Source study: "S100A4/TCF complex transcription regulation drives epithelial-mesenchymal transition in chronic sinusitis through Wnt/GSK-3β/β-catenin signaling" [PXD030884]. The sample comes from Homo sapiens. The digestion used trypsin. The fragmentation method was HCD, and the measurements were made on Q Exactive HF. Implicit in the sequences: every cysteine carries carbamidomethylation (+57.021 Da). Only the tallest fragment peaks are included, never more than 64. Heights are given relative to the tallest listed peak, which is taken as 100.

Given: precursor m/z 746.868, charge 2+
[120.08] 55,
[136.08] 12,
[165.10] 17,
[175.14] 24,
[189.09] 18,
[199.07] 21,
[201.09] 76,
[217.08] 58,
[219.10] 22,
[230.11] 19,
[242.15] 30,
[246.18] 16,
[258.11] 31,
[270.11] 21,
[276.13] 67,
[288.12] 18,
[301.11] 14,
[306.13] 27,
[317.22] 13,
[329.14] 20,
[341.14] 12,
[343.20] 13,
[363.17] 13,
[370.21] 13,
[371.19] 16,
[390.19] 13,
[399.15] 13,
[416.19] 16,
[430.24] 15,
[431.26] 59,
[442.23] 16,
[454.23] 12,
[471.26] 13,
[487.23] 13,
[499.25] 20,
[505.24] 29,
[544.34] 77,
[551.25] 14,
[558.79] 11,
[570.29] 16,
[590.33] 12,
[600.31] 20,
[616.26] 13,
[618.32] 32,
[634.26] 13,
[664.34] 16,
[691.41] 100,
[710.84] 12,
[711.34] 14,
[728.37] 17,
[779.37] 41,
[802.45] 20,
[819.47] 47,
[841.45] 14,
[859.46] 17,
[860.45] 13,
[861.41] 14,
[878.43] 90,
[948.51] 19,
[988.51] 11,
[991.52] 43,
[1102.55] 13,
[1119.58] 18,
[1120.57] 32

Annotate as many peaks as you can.
219.10 [y(2) +EA]; 306.13 [y(3) +S]; 634.26 [y(6) +QEA]; 276.13 [b(2) +FQ]; 363.17 [b(3) +S]; 505.24 [b(5) +AA]; 618.32 [b(6) +I]; 859.46 [b(9) +GAL]; 201.09 [y(2)-H2O]; 288.12 [y(3)-H2O]; 616.26 [y(6)-H2O]; 416.19 [b(4)-H2O]; 487.23 [b(5)-H2O]; 600.31 [b(6)-H2O]; 728.37 [b(8)-H2O]; 841.45 [b(9)-H2O]; 590.33 [a(6)]; 230.11 [int(SAA)]; 242.15 [int(AIG)]; 329.14 [int(QEA)]; 343.20 [int(SAAI)]; 370.21 [int(GALQ)]; 371.19 [int(LQE)]; 442.23 [int(ALQE)]; 120.08 [immonium F]

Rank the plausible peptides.
FQSAAIGALQEASEA
Match probability: 99%

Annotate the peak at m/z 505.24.
The ion b(5) accounts for m/z 505.24: the first 5 residues (FQSAA), charge 1+.